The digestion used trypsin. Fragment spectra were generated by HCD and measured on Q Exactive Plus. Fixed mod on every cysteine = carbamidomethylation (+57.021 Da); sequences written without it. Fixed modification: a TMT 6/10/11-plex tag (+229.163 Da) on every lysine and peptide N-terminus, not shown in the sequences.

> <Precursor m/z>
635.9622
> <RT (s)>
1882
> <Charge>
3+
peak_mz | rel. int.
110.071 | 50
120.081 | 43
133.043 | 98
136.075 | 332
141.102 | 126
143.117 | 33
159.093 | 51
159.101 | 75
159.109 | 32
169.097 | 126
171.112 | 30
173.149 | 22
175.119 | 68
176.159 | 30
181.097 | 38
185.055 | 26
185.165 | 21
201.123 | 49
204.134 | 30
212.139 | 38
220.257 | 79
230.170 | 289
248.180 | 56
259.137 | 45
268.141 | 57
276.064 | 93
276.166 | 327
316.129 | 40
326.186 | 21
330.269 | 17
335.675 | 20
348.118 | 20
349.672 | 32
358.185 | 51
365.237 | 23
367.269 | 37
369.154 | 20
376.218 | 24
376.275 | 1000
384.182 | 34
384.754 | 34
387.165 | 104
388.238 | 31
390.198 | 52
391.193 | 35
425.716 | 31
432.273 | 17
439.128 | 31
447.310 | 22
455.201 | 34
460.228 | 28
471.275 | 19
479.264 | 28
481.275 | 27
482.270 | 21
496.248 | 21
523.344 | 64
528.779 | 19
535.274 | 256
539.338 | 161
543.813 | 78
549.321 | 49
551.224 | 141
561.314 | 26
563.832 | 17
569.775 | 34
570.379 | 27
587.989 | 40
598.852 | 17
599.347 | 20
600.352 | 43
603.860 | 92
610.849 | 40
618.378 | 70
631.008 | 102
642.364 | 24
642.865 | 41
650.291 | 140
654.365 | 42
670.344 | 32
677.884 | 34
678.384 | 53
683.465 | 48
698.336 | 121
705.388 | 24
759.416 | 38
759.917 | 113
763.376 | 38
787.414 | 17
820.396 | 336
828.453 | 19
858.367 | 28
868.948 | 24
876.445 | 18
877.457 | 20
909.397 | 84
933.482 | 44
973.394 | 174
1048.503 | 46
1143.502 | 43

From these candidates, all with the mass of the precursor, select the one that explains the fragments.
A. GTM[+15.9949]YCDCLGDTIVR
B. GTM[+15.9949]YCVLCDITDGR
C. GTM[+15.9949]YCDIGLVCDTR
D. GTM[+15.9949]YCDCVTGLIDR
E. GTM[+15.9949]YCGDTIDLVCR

C, peptide GTM[+15.9949]YCDIGLVCDTR.

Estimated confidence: 0.99
Identified fragments: 175.119 [y1], 276.166 [y2], 391.193 [y3], 551.224 [y4], 650.291 [y5], 763.376 [y6], 820.396 [y7], 933.482 [y8], 1048.503 [y9], 388.238 [b2], 535.274 [b3], 698.336 [b4], 858.367 [b5], 973.394 [b6], 1143.502 [b8], 259.137 [y2-NH3], 471.275 [b3-CH4SO], 909.397 [b6-CH4SO], 670.344 [a4], 439.128 [internal YCD], 133.043 [C(cam) immonium], 136.075 [Y immonium], 230.170 [whole tag]